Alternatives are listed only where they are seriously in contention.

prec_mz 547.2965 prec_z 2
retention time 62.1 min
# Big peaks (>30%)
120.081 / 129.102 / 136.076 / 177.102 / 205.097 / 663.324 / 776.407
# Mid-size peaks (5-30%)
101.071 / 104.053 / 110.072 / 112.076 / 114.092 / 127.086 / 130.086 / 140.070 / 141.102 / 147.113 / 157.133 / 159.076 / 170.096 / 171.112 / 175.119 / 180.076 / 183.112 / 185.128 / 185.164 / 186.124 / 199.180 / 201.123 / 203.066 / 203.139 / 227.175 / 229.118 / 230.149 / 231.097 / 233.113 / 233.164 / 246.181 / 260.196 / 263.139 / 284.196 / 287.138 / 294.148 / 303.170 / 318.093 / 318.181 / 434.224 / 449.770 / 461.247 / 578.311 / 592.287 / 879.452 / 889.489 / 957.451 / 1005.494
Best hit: GFLLAMTQGR
Estimated confidence: 0.99
Not ruled out: none in contention
Modifications: none | Elemental formula: C48H80N14O13S | Precursor error: +3.1 ppm | Share of listed intensity explained: 47% | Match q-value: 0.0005 | Protein's organism: Equus caballus
Annotated peaks:
- Imm-Q, 101.071
- Imm-M, 104.053
- Imm-F, 120.081
- LA-28 internal, 157.133
- y1, 175.119
- a2, 177.102
- LA internal, 185.128
- LL-28 internal, 199.180
- b2, 205.097
- LL internal, 227.175
- b3, 318.181
- y4, 461.247
- y5, 592.287
- y6, 663.324
- y7, 776.407
- y8, 889.489

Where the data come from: Sample origin: Equus caballus. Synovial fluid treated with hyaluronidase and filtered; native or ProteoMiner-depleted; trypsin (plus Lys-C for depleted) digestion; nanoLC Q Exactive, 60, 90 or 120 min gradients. Conditions of this sample: material: synovial fluid; extract: ProteoMiner depleted. The protease here was trypsin. Spectrometer: Q Exactive.